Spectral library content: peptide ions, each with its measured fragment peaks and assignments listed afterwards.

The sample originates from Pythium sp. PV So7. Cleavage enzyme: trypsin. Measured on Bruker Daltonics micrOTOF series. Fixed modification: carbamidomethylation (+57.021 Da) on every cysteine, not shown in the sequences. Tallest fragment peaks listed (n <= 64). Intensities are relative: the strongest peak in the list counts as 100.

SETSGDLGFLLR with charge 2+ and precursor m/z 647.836
318.130 4 b3
343.122 3
361.139 7
369.137 4
387.148 10 b4-H2O
397.203 4
401.285 13 y3
444.178 3 b5-H2O
456.197 2
464.234 2
488.301 5
548.355 14 y4
559.202 4 b6-H2O
562.262 4
571.259 4
577.223 4
585.224 5
601.384 4
605.375 61 y5
614.612 4
615.357 3
622.199 6
624.325 6
629.329 7
643.295 3
645.371 3
662.313 4
670.835 4
672.278 3 b7-H2O
690.308 3
709.325 5
718.456 44 y6
728.366 4
730.611 3
733.319 3
759.415 3
762.402 3
765.631 5
780.363 11
821.482 4
831.101 3
833.477 25 y7
851.462 3
879.424 6
890.508 82 y8
899.535 4
900.533 10
936.508 3
959.526 10 y9-H2O
966.470 7
969.823 5
976.956 3
977.539 95 y9
988.048 18
989.921 6
999.541 3
1041.581 4
1060.562 17 y10-H2O
1078.587 100 y10
1089.588 6
1090.611 16
1173.631 5
1258.652 13
1276.656 23
Estimated confidence: 99%